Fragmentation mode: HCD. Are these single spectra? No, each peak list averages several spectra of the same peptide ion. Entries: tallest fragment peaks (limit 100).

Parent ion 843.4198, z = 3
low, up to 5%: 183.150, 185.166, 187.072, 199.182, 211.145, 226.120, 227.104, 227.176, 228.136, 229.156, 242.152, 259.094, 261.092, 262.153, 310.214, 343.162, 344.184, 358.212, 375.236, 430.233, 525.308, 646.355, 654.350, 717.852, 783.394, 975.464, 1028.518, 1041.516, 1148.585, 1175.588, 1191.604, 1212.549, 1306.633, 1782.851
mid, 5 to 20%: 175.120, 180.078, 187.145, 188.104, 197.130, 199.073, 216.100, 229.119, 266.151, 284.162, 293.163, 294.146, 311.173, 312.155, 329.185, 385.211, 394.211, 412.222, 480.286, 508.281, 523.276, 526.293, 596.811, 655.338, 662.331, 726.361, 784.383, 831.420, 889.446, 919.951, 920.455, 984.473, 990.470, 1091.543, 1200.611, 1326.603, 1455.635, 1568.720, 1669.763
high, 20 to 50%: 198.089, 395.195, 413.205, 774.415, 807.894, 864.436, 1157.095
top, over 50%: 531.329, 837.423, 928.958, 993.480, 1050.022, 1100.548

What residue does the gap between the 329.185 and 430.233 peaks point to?
Difference 101.048, in line with threonine (T) (residue mass 101.048).

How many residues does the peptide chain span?
Length: 22 residues.

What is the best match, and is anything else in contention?
QSLTLEELYQMFRDGADGVISR, probability 99%

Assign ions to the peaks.
175.120 -> y1 | 187.072 -> int AD | 188.104 -> a2 | 198.089 -> b2-H2O | 199.073 -> b2-NH3 | 216.100 -> b2 | 259.094 -> int EE | 262.153 -> y2 | 311.173 -> b3-H2O | 312.155 -> b3-NH3 | 329.185 -> b3 | 343.162 -> int ADGV | 344.184 -> int TLE | 358.212 -> y3-NH3 | 375.236 -> y3 | 385.211 -> int DGVI | 412.222 -> b4-H2O | 413.205 -> b4-NH3 | 430.233 -> b4 | 523.276 -> y10++ | 525.308 -> b5-H2O | 526.293 -> b5-NH3 | 531.329 -> y5 | 596.811 -> y11++ | 646.355 -> y6 | 654.350 -> b6-H2O | 655.338 -> b6-NH3 | 662.331 -> y12++ | 717.852 -> y13-NH3++ | 726.361 -> y13++ | 774.415 -> y8 | 783.394 -> b7-H2O | 784.383 -> b7-NH3 | 807.894 -> y14++ | 837.423 -> prec-H2O+++ | 864.436 -> y15++ | 889.446 -> y9 | 919.951 -> y16-H2O++ | 920.455 -> y16-H2O++ isotope | 928.958 -> y16++ | 984.473 -> y17-H2O++ | 990.470 -> b17-H2O++ | 993.480 -> y17++ | 1028.518 -> y10-NH3 | 1041.516 -> y18-NH3++ | 1050.022 -> y18++ | 1091.543 -> y19-H2O++ | 1100.548 -> y19++ | 1148.585 -> y20-NH3++ | 1157.095 -> y20++ | 1175.588 -> y11-NH3 | 1191.604 -> y21-H2O++ | 1200.611 -> y21++ | 1306.633 -> y12-NH3

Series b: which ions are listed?
b2, b3 and b4.

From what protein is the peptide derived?
PEP-dependent dihydroxyacetone kinase, ADP-binding subunit DhaL (dhaL, P76014), residues 99 to 120.

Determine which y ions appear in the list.
y1, y2, y3, y5, y6, y8, y9, y10, y11, y12, y13, y14, y15, y16, y17, y18, y19, y20 and y21.